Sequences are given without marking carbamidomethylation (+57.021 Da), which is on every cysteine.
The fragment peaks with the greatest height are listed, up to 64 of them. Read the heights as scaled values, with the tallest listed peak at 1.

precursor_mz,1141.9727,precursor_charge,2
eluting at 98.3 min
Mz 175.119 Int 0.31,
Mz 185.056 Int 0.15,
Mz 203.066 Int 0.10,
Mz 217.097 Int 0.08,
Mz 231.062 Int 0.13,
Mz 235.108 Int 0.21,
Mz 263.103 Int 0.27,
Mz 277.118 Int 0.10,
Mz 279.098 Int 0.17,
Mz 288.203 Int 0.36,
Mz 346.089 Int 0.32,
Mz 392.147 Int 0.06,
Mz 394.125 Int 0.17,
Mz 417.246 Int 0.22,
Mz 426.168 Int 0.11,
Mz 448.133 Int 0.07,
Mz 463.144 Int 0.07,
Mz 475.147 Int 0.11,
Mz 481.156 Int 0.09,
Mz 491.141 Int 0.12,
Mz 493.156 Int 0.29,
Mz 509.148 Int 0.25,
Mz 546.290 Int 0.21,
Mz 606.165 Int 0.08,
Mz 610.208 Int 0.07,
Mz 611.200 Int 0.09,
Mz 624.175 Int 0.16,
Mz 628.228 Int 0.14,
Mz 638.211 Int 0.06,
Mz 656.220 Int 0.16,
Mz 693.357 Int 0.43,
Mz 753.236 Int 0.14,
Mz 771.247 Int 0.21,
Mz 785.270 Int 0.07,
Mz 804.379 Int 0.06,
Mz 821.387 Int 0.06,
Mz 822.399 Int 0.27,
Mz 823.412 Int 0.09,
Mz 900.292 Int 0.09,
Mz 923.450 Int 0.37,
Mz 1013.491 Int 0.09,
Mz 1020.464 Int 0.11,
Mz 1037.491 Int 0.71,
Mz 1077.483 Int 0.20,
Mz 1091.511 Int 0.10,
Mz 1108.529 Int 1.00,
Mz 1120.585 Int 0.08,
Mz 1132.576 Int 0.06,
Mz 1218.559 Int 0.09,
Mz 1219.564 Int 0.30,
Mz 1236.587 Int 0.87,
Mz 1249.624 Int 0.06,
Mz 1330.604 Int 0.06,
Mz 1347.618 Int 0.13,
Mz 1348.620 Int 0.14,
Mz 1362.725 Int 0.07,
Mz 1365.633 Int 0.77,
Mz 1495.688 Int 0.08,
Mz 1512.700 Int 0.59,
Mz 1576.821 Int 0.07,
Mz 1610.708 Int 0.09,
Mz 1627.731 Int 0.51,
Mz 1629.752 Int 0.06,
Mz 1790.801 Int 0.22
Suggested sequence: FDN(deam)DYDFEQANTEFEELR [98%]
Modified residues: deamidation on N3
Molecular formula: C100H135N23O39
Monoisotopic mass: 2281.9288 Da
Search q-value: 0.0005
Precursor neutral mass: 2281.931 Da
Fragment matches: 175.119 y1; 288.203 y2; 417.246 y3; 546.290 y4; 693.357 y5; 822.399 y6; 923.450 y7; 1037.491 y8; 1108.529 y9; 1236.587 y10; 1365.633 y11; 1512.700 y12; 1627.731 y13; 1790.801 y14; 263.103 b2; 493.156 b4; 656.220 b5; 771.247 b6; 1020.464 y8-NH3; 1091.511 y9-NH3; 1219.564 y10-NH3; 1347.618 y11-H2O; 1610.708 y13-NH3; 475.147 b4-H2O; 638.211 b5-H2O; 753.236 b6-H2O; 235.108 a2; 628.228 a5; 203.066 internal-DN(deam)-CO; 231.062 internal-DN(deam); 277.118 internal-FE; 279.098 internal-DY; 346.089 internal-DN(deam)D; 392.147 internal-DFE; 394.125 internal-N(deam)DY; 426.168 internal-YDF; 509.148 internal-DN(deam)DY; 1348.620 y11-H2O+i

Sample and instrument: Organism: Bombyx mori. Conditions of this sample: material: whole animal; time: egg, freshly laid (white); stage: egg. Protein cleavage by trypsin. Fragmentation by HCD; spectra measured on Orbitrap Exploris 480.